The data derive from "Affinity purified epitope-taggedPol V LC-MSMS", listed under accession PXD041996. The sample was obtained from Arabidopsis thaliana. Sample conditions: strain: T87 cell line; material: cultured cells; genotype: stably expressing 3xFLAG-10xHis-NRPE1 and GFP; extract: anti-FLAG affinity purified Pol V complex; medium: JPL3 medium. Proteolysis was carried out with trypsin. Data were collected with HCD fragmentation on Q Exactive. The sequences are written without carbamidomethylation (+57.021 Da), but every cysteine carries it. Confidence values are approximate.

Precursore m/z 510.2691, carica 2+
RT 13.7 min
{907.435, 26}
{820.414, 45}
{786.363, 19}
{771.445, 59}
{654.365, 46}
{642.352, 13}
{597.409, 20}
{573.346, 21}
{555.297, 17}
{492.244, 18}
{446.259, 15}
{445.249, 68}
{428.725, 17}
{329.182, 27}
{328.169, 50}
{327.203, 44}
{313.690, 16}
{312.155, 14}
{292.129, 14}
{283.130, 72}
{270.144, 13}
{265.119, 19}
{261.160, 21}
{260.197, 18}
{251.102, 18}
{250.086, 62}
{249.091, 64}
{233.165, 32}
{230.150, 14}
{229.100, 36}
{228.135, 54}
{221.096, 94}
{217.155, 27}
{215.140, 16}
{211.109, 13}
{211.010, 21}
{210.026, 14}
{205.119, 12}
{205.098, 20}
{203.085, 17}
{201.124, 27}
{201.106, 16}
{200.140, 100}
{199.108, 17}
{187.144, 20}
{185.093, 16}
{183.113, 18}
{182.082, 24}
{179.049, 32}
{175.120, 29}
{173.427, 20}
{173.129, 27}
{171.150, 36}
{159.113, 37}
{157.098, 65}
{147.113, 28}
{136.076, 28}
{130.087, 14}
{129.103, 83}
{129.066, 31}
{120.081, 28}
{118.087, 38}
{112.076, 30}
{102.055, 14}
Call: M(+15.99)TPTKPMVV [very high]
PTMs: oxidation on M1
Precursor error: +4.4 ppm
Explained intensity: 28%
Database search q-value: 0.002
Ion assignments: 118.087 (y1); 185.093 (b2-CH4SO); 217.155 (y2); 221.096 (a2); 249.091 (b2); 327.203 (int. PTK); 328.169 (int. PMV); 445.249 (y4); 555.297 (int. PTKPM); 573.346 (y5); 654.365 (int. PTKPMV); 771.445 (y7); 786.363 (b7-NH3)